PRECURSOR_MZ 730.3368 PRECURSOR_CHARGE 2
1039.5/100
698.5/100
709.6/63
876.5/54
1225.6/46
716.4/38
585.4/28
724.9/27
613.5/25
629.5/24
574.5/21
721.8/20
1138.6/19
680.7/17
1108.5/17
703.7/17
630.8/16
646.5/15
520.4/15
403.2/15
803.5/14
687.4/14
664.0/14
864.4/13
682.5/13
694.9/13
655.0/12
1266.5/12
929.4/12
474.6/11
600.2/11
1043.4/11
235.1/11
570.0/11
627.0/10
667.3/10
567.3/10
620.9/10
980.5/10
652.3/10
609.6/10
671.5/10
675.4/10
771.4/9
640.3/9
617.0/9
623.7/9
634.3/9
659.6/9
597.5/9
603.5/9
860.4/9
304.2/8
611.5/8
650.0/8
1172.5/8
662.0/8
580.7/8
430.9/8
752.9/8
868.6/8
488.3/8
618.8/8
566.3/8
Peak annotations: 235.1 -> b2, 304.2 -> b3-18, 403.2 -> b4-18, 520.4 -> y9^2, 566.3 -> b5-18, 570.0 -> y10^2, 613.5 -> y11^2, 629.5 -> y6, 716.4 -> y7, 876.5 -> y8, 1039.5 -> y9, 1138.6 -> y10, 1225.6 -> y11
Call: SM[Oxidation]SVYC[Carbamidomethyl]SPAKASR, 99%
Molecular formula: C59H98N18O21S2
Error: -0.3 ppm
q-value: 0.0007
Source protein: Calcium-transporting ATPase (ATP2A1, A0ABM5GSL3)
Organism: Pogona vitticeps
Neutral mass: 1458.659 Da

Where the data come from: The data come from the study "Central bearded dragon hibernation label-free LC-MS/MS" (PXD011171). The biological source of the sample is Pogona vitticeps. Digestion enzyme: trypsin. The mass spectrometer was Orbitrap Fusion Lumos. The fragment scans are low resolution (about ±0.5 m/z).